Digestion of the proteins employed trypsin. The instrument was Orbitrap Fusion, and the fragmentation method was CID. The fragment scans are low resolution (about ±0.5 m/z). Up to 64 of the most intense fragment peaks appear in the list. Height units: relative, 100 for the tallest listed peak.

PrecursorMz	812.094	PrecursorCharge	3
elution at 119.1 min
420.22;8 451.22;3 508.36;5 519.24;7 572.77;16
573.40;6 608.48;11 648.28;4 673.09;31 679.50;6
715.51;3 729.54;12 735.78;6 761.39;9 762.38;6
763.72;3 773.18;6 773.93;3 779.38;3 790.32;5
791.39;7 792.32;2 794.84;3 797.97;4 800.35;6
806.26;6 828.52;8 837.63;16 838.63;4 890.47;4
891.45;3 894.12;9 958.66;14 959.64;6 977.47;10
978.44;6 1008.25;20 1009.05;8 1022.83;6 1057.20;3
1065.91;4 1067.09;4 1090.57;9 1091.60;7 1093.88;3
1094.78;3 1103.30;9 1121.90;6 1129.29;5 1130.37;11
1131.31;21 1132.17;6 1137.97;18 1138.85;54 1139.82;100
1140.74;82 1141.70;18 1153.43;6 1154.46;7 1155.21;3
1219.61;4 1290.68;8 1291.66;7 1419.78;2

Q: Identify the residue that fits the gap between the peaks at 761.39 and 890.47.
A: They sit 129.08 apart, and that matches glutamate (E) (residue mass 129.04).

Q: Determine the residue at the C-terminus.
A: R, that is, arginine.

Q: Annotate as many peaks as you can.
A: y4 519.24; y5 +E 648.28; y6 +L 761.39; y7 +E 890.47; y8 +S 977.47; y9 +L 1090.57; y10 +E 1219.61; y11 +A 1290.68; y12 +E 1419.78; y14^2+ +K[+304.2071]Y 1008.25; b1 +[+304.2071]-D 420.22; b3^2+ +K[+304.2071]Y 508.36; b4^2+ +E 572.77; b5^2+ +A 608.48; b6^2+ +E 673.09; b7^2+ +L 729.54; b8^2+ +S 773.18; b9^2+ +E 837.63; b10^2+ +L 894.12; b11^2+ +E 958.66; b14^2+ +QSE 1130.37; b9-H2O^2+ 828.52; y6 isotope 762.38; y7 isotope 891.45; y8 isotope 978.44; y9 isotope 1091.60; y11 isotope 1291.66

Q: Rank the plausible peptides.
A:
#1 [+304.2071]-DK[+304.2071]YEAELSELEQSER, 0.99

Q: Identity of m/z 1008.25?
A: Peak at m/z 1008.25, assigned y14^2+: the last 14 residues (KYEAELSELEQSER), charge 2+.

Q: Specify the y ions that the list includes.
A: y4, y5, y6, y7, y8, y9, y10, y11, y12 and y14.

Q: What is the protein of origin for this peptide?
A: Centrosomal protein of 131 kDa (CEP131, Q9UPN4), residues 931 to 945.

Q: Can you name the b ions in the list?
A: b1, b3, b4, b5, b6, b7, b8, b9, b10, b11 and b14.